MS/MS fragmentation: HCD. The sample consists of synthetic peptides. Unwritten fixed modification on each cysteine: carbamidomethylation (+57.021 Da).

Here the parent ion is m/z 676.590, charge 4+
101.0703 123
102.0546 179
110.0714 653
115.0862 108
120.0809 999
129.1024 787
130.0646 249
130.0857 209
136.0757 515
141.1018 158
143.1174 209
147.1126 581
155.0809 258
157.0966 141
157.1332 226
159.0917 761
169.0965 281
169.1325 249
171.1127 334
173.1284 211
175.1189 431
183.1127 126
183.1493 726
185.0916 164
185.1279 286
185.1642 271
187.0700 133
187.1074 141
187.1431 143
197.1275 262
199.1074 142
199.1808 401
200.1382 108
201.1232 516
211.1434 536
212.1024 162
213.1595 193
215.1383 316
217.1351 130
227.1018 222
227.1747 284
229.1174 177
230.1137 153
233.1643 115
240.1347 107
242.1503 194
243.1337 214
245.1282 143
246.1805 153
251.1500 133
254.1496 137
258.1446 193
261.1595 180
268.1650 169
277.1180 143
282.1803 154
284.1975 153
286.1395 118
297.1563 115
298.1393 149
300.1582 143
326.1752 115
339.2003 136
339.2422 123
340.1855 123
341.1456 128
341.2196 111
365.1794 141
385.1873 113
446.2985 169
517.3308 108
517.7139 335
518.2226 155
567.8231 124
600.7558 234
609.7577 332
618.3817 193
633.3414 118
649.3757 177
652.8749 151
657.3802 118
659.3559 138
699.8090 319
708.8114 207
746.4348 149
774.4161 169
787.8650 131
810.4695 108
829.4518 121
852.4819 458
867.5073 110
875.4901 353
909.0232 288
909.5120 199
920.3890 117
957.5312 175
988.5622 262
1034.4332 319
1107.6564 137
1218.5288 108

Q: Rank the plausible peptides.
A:
1. TQEHAHSENPSPTWILEQTASLVK (99%)

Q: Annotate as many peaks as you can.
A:
imm(Q)	101.0703
imm(E)	102.0546
imm(H)	110.0714
y1-H2O	129.1024
y1-NH3	130.0857
y1	147.1126
imm(W)	159.0917
b2-H2O	212.1024
y4-NH3^2+	215.1383
b2	230.1137
y2	246.1805
int. SPT	286.1395
b3-H2O	341.1456
int. PTW	385.1873
y4	446.2985
y5	517.3308
b9^2+	517.7139
b11-H2O^2+	600.7558
b11^2+	609.7577
y6	618.3817
b13-H2O^2+	699.8090
b13^2+	708.8114
y7	746.4348
y8	875.4901
b8	920.3890
y9	988.5622
b9	1034.4332
b11	1218.5288

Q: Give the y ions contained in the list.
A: y1, y2, y4, y5, y6, y7, y8 and y9.

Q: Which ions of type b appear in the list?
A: b2, b8, b9, b11 and b13.